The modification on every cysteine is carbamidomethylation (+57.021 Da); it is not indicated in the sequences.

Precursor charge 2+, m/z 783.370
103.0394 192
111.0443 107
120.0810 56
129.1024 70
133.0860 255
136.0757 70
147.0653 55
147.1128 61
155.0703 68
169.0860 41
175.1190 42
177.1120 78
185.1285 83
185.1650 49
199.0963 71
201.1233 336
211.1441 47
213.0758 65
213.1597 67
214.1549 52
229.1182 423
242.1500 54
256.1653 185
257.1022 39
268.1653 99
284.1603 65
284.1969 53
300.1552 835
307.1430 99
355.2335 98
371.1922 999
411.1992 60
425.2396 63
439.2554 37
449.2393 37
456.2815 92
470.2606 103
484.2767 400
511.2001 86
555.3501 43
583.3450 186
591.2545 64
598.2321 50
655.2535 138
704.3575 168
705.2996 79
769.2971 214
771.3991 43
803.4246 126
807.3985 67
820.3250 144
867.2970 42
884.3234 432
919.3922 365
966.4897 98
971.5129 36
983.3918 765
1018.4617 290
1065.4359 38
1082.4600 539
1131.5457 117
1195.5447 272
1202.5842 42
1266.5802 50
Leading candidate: DIAALVVDNGSGM(ox)CK - 99%
Chemical formula: C63H108N18O24S2; Theoretical neutral mass: 1564.7225 Da; Explained intensity: 77%; Bonds covered: 12 of 14; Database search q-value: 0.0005; Protein: Actin, cytoplasmic 1 (ACTB, P60709); Residues: 4-18; Residues whose order the peaks leave open: D1-I2, G12-M13
Explained peaks:
- y1-H2O, 129.1024
- y1, 147.1128
- internal IA, 185.1285
- internal LV-CO, 185.1650
- a2, 201.1233
- internal LV, 213.1597
- b2, 229.1182
- internal IAA, 256.1653
- internal ALV, 284.1969
- b3, 300.1552
- y2, 307.1430
- internal AALV, 355.2335
- b4, 371.1922
- a5, 456.2815
- b5, 484.2767
- y4, 511.2001
- a6, 555.3501
- b6, 583.3450
- y6-CH4SO, 591.2545
- y5, 598.2321
- y6, 655.2535
- y7-CH4SO, 705.2996
- y7, 769.2971
- y8-CH4SO, 820.3250
- y8-NH3, 867.2970
- y8, 884.3234
- y9-CH4SO, 919.3922
- y9, 983.3918
- y10-CH4SO, 1018.4617
- y10-NH3, 1065.4359
- y10, 1082.4600
- y11-CH4SO, 1131.5457
- y11, 1195.5447
- y12-CH4SO, 1202.5842
- y12, 1266.5802

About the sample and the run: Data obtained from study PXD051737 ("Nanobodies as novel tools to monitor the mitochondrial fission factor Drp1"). The biological source of the sample is Homo sapiens. Experimental condition: strain: U2OS; material: cell lysate pull-down (bound fraction); extract: nanotrap immunoprecipitation. Proteolysis was carried out with trypsin. Acquired on Q Exactive HF. Fragment m/z values are singly charged equivalents where a charge could be assigned, and as recorded otherwise.